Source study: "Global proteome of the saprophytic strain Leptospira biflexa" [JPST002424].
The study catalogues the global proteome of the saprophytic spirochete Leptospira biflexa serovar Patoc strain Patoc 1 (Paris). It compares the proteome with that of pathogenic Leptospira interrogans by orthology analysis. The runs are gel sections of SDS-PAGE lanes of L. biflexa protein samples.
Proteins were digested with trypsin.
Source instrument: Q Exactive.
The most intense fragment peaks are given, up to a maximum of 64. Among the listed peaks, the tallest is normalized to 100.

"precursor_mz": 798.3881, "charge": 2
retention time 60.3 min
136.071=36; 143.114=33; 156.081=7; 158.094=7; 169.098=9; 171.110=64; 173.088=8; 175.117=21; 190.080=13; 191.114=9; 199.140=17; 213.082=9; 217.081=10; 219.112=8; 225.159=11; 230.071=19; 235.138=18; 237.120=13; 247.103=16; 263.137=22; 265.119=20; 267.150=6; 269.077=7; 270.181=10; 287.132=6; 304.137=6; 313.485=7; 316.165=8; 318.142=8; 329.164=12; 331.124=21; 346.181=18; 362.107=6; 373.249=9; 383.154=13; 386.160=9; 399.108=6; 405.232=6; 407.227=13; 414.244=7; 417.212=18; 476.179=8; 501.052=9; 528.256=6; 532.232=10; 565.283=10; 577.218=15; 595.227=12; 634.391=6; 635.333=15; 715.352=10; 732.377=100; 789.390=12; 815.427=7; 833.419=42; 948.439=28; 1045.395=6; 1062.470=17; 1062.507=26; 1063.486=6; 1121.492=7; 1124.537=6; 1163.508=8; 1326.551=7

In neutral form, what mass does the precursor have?
1594.762 Da = 2 × (m/z − 1.00728).

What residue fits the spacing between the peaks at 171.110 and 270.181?
The observed gap, 99.071, agrees with the residue mass of valine (V), 99.068.

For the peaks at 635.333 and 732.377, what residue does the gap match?
That is a gap of 97.044, so it matches proline (P) (residue mass 97.053).

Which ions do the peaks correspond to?
175.117 → y_1
346.181 → y_3
635.333 → y_6
732.377 → y_7
833.419 → y_8
417.212 → y_8++
948.439 → y_9
1062.507 → y_10
171.110 → b_2
270.181 → b_3
158.094 → y_1-NH3
715.352 → y_7-NH3
815.427 → y_8-H2O
143.114 → a_2
789.390 → precursor-H2O++
169.098 → PA internal
191.114 → AF-CO internal
217.081 → DT internal
219.112 → AF internal
263.137 → VY internal
316.165 → PAF internal
331.124 → TND internal

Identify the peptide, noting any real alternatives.
AVVYTNDTPAFAGNR 99%

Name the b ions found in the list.
b2 and b3.